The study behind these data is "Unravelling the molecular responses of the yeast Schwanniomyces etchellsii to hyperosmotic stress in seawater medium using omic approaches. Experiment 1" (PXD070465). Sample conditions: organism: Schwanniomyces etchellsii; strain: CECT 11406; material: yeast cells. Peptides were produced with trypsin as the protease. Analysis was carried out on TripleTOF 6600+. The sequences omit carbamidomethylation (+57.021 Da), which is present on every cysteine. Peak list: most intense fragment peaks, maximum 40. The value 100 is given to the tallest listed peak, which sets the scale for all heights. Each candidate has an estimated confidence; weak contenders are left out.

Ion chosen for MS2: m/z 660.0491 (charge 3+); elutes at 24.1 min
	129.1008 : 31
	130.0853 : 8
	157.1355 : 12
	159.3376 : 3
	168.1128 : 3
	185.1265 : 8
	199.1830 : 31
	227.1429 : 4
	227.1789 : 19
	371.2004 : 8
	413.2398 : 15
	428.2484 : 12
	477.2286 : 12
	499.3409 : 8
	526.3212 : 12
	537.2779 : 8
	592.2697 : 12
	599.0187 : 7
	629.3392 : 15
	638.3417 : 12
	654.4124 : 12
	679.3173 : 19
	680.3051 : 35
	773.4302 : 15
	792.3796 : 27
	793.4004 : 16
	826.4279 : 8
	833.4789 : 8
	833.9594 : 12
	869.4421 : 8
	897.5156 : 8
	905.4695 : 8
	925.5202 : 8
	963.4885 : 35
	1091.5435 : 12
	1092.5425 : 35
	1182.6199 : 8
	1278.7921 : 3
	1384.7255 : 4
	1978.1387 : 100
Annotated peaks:
129.1008  y1-H2O
157.1355  a2
428.2484  b4
654.4124  b6
130.0853  y1-NH3
185.1265  b2
371.2004  y3
897.5156  y16++
925.5202  y8
1182.6199  b11
Assignment: ALKDILGDQVEKVVVSHK (90%)
PTMs: none
Theoretical neutral mass: 1977.1259 Da
Intensity explained: 18%
Bond coverage: 6 of 17
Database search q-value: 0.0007
Measured neutral mass: 1977.125 Da